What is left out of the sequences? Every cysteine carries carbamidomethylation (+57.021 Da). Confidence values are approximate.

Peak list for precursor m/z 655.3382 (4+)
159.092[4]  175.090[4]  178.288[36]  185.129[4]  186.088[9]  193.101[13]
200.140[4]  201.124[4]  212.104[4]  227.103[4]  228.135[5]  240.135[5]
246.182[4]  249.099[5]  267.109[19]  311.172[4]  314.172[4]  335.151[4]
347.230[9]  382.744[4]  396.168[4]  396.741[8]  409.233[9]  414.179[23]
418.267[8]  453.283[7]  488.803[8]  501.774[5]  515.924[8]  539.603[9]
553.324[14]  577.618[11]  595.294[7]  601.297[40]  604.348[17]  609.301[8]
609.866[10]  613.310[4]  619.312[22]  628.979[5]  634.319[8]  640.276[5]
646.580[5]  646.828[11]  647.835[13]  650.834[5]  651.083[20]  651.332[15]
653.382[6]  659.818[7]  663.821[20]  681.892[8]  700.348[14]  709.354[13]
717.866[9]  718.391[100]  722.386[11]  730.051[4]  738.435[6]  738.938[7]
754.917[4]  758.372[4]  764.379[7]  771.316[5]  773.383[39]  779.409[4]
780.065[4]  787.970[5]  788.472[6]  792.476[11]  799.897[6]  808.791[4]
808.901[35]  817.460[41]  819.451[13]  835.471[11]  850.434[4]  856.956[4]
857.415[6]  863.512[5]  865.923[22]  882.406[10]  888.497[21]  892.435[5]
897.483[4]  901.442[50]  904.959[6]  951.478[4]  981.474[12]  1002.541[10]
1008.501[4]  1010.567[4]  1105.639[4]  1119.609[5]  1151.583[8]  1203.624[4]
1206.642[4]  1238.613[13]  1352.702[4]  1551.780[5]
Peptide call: EHFPEMPIHLSVQANAVNWATVK [almost certain]
PTMs: none | Formula: C119H180N32O33S | Taxon: Escherichia coli
Peak labels: imm(W) (159.092); internal AN (186.088); internal VQ-CO (200.140); y(4)-NH3^2+ (201.124); internal PE (227.103); internal VQ (228.135); y(2) (246.182); b(2)-H2O (249.099); b(2) (267.109); y(3) (347.230); b(3)-H2O (396.168); y(7)^2+ (409.233); b(3) (414.179); y(4) (418.267); y(9)^2+ (501.774); b(13)^3+ (515.924); b(14)^3+ (539.603); b(15)^3+ (577.618); b(16)^3+ (601.297); y(5) (604.348); b(17)^3+ (634.319); b(5) (640.276); precursor-H2O^4+ (650.834); precursor-NH3^4+ (651.083); precursor-NH3^4+ iso1 (651.332); b(11)^2+ (659.818); b(12)-H2O^2+ (700.348); b(12)^2+ (709.354); y(6) (718.391); b(13)-H2O^2+ (764.379); b(6) (771.316); b(13)^2+ (773.383); b(14)-H2O^2+ (799.897); b(14)^2+ (808.901); y(7) (817.460); y(15)^2+ (819.451); b(15)-NH3^2+ (857.415); b(15)^2+ (865.923); y(8) (888.497); b(16)-H2O^2+ (892.435); b(16)^2+ (901.442); y(9) (1002.541)

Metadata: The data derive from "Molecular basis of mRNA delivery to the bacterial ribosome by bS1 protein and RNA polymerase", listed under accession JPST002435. The sample material stems from Escherichia coli. Sample conditions: fraction: peptide SEC fraction 7. Proteolytic enzyme: trypsin. Fragment spectra were generated by HCD and measured on Orbitrap Fusion Lumos.